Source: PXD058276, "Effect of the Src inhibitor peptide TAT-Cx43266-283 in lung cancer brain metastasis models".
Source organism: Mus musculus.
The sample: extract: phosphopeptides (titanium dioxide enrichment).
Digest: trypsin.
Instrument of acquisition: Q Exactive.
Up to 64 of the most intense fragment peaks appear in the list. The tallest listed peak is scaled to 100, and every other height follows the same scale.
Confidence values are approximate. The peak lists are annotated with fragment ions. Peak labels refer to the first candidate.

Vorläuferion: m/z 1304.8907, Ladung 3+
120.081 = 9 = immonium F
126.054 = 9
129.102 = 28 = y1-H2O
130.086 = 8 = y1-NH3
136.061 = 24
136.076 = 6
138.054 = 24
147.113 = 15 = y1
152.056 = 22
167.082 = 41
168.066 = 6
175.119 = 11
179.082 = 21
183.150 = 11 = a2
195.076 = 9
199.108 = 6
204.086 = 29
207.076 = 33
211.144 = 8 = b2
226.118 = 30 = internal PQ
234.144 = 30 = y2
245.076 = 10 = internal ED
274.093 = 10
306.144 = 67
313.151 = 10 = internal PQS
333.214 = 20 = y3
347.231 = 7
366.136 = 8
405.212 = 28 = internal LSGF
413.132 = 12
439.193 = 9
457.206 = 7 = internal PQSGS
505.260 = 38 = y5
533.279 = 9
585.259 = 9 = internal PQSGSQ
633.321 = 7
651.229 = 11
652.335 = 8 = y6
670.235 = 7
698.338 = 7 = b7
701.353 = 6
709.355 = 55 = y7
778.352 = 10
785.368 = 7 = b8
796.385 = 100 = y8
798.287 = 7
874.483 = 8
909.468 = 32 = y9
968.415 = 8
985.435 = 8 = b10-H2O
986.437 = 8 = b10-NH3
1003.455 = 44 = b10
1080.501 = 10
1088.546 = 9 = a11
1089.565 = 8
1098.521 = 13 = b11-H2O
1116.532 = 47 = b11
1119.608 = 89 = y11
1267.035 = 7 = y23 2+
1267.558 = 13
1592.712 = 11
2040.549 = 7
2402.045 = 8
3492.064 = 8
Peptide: LPQSGSQSSMIPS[Phospho]PPEDDEEEDNDEPLLSGFGDVSK
Conf.: 0.90
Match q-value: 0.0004
Protein: Rab GTPase-activating protein 1 (Rabgap1, A2AWA9)
Protein positions: 491-526
Protein's organism: Mus musculus
Residues whose order the peaks leave open: L1-P2, Q3-Q7, S9-M10, P12-S13, P14-E25, P26-L27, G32-D33